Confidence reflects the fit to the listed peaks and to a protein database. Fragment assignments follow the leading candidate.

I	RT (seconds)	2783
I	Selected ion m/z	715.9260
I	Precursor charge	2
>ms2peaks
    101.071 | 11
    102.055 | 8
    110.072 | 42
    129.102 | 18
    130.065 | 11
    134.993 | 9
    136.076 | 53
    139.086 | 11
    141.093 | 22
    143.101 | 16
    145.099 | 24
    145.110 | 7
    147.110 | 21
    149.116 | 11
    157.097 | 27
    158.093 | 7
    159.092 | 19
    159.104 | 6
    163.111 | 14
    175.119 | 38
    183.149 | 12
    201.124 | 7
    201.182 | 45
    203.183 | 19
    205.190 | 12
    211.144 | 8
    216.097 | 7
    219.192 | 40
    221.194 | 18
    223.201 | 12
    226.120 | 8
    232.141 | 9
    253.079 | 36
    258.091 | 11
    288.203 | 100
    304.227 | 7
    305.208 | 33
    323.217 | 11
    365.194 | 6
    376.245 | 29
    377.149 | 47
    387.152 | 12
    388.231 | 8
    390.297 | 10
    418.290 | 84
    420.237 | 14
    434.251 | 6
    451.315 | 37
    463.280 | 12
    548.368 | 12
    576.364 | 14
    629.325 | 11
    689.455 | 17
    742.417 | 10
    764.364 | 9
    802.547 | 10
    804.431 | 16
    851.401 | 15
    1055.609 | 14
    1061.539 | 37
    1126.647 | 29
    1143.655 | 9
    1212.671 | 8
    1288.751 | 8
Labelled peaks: 102.055 = E immonium, 158.093 = y1-NH3, 175.119 = y1, 288.203 = y2, 376.245 = b1, 463.280 = b2, 548.368 = a3, 576.364 = b3, 629.325 = y5, 689.455 = b4, 742.417 = y6, 1055.609 = y9, 1143.655 = b8
Peptide matches:
#1 [iTRAQ8plex]-ASLILPEDIR	very high
PTMs: an iTRAQ 8-plex tag on the N-terminus | Molecular formula: C57[13C]7H111N16[15N]O19 | Theoretical neutral mass: 1429.8447 Da | Precursor mass error: -5.1 ppm | Share of listed intensity explained: 22% | Bonds covered: 7 of 9 | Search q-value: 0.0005 | Source protein: Uncharacterized protein (C7M84_006261, A0A423TFQ5) | Location: 1626-1635 | Protein's organism: Penaeus vannamei | Observed mass: 1429.837 Da

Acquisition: Biological source: Penaeus vannamei. The sample: material: hepatopancreas; treatment: white spot syndrome virus infection; time: 12 h post infection. enzyme=trypsin. The measurements were made on Q Exactive HF.